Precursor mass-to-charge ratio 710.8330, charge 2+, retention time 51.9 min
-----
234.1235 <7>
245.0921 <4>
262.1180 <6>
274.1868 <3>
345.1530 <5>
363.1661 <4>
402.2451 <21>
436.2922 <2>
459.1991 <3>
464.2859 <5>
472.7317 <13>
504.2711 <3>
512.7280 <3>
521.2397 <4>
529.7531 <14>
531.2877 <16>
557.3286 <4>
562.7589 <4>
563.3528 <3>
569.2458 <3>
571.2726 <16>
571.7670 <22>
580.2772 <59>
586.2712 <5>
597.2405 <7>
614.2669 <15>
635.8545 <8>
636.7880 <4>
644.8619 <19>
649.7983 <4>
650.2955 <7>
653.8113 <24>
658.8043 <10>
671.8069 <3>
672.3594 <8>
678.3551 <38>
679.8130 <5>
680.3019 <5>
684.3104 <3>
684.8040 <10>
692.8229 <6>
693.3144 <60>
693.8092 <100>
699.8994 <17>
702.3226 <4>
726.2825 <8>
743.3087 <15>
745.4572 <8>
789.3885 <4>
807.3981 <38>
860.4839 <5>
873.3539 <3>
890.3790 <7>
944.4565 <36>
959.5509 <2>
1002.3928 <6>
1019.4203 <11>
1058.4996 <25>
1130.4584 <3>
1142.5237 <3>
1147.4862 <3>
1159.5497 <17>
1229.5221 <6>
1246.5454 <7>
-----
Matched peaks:
m/z 274.1868: y2 +VR
m/z 402.2451: y3 +Q
m/z 531.2877: y4 +E
m/z 678.3551: y5 +F
m/z 807.3981: y6 +Q[Deamidated]
m/z 944.4565: y7 +H
m/z 472.7317: y7^2
m/z 1058.4996: y8 +N
m/z 529.7531: y8^2
m/z 1159.5497: y9 +T
m/z 580.2772: y9^2
m/z 653.8113: y10^2 +F
m/z 262.1180: b2 +NF
m/z 363.1661: b3 +T
m/z 614.2669: b5 +NH
m/z 743.3087: b6 +Q[Deamidated]
m/z 890.3790: b7 +F
m/z 1019.4203: b8 +E
m/z 1147.4862: b9 +Q
m/z 1246.5454: b10 +V
m/z 789.3885: y6-H2O
m/z 521.2397: y8-NH3^2
m/z 1142.5237: y9-NH3
m/z 571.2726: y9-H2O^2
m/z 571.7670: y9-NH3^2
m/z 245.0921: b2-NH3
m/z 345.1530: b3-H2O
m/z 459.1991: b4-H2O
m/z 597.2405: b5-NH3
m/z 726.2825: b6-NH3
m/z 873.3539: b7-NH3
m/z 1002.3928: b8-NH3
m/z 1130.4584: b9-NH3
m/z 1229.5221: b10-NH3
m/z 234.1235: a2
m/z 586.2712: a5
m/z 702.3226: precursor-NH3^2
Leading candidate: NFTNHQ[Deamidated]FEQVR
Reliability: firm, 99%
Modifications: deamidation on Q6 | Elemental formula: C62H89N19O20 | Precursor mass error: -1.2 ppm | Intensity explained: 61% | Precursor neutral mass: 1419.651 Da

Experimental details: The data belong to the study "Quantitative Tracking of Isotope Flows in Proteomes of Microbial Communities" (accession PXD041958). Sample conditions: organism: acid mine drainage microbial community; material: biofilm; time: time point 0; setting: laboratory bioreactor, 40 °C, aerobic. Peptides were produced with trypsin as the protease. Spectra were acquired by CID fragmentation; the instrument was LTQ Orbitrap Velos.